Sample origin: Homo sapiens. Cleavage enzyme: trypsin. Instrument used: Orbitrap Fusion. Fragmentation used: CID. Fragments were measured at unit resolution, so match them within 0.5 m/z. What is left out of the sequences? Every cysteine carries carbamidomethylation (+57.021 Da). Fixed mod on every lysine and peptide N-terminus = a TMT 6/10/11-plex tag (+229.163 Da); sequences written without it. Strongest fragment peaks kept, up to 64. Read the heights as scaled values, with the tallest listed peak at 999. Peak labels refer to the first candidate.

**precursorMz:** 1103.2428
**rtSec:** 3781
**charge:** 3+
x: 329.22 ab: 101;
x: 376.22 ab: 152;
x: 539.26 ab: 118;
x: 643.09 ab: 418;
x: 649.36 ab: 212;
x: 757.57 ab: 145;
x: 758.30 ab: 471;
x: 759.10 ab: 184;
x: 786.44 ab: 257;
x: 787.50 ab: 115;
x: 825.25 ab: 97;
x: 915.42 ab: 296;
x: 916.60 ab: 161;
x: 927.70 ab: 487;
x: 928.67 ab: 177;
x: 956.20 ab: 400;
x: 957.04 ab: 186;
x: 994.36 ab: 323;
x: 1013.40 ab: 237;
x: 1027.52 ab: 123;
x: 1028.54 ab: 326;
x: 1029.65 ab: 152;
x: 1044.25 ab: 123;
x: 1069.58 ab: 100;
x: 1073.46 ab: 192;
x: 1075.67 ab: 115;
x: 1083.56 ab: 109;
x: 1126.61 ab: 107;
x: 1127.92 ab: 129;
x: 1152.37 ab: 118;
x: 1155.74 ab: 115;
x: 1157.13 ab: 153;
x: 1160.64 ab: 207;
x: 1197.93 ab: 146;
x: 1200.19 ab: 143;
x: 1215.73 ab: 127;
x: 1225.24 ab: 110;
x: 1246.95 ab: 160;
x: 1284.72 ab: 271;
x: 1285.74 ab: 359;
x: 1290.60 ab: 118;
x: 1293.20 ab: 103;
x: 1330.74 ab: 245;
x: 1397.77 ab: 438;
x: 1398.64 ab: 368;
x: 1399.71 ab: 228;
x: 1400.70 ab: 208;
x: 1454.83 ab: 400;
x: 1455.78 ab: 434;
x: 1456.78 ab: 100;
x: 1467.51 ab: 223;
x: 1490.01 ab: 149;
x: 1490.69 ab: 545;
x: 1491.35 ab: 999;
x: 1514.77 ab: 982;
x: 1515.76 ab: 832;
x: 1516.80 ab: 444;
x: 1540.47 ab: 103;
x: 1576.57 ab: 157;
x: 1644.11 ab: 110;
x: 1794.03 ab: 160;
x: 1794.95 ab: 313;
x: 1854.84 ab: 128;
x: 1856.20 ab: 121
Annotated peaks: y1 +K 376.22 | y3 +CL 649.36 | y4 +H 786.44 | y5 +E 915.42 | y6 +I 1028.54 | y10 1514.77 | y13++ +PLE 927.70 | y14++ +G 956.20 | y18++ 1197.93 | y23++ 1490.69 | b1 +V 329.22 | b3 +PL 539.26 | b7 1027.52 | b8 +Q 1155.74 | b9 +E 1284.72 | b10 +L 1397.77 | b11 +G 1454.83 | b14 +PLE 1794.03 | y4 iso1 787.50 | y5 iso1 916.60 | y6 iso1 1029.65 | b10 iso1 1398.64 | b11 iso1 1455.78 | y10 iso1 1515.76
First choice: VPLNTCLQELGPLEPEEMIEHCLK, probability 0.99
Modifications: only the fixed ones; Theoretical neutral mass: 3306.7068 Da; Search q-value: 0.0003; Source protein: Sister chromatid cohesion protein DCC1 (DSCC1, Q9BVC3); Position in protein: 224-247; Observed mass: 3306.707 Da